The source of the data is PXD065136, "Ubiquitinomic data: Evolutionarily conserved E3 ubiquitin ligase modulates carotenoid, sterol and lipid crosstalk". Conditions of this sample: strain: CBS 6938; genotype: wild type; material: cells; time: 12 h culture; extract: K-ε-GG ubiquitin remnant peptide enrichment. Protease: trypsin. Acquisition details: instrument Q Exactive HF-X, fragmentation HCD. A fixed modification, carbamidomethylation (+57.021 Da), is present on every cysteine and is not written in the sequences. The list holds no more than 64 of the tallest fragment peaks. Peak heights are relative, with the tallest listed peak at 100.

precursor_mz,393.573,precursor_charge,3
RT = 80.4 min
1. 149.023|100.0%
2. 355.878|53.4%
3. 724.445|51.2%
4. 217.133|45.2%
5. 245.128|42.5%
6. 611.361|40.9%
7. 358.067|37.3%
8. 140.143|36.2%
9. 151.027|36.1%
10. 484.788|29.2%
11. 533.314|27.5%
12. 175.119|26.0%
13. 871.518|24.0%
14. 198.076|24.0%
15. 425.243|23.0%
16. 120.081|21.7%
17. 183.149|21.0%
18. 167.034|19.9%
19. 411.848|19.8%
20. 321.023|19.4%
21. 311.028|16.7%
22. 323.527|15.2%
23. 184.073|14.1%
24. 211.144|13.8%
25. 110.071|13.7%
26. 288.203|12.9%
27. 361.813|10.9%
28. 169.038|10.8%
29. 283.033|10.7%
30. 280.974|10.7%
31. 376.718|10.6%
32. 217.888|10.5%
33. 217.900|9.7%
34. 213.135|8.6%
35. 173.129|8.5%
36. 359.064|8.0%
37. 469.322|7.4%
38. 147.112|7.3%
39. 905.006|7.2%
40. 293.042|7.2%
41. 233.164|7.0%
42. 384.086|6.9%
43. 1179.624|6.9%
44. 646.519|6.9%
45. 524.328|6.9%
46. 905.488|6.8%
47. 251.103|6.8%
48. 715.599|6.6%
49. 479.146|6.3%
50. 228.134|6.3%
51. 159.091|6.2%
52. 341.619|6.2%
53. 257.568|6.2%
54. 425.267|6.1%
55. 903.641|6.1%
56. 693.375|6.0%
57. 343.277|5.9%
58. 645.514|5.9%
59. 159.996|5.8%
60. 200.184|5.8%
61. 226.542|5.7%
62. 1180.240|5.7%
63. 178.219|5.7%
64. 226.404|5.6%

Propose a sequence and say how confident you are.
IPPFISVHIR
Assignment confidence: 99%
Competing matches: none

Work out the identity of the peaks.
110.071 immonium H, 120.081 immonium F, 175.119 y1+, 183.149 a2+, 211.144 b2+, 213.135 y3++, 288.203 y2+, 323.527 y8+++, 355.878 y9+++, 425.267 y3+, 484.788 y8++, 524.328 y4+, 533.314 y9++, 611.361 y5+, 724.445 y6+, 871.518 y7+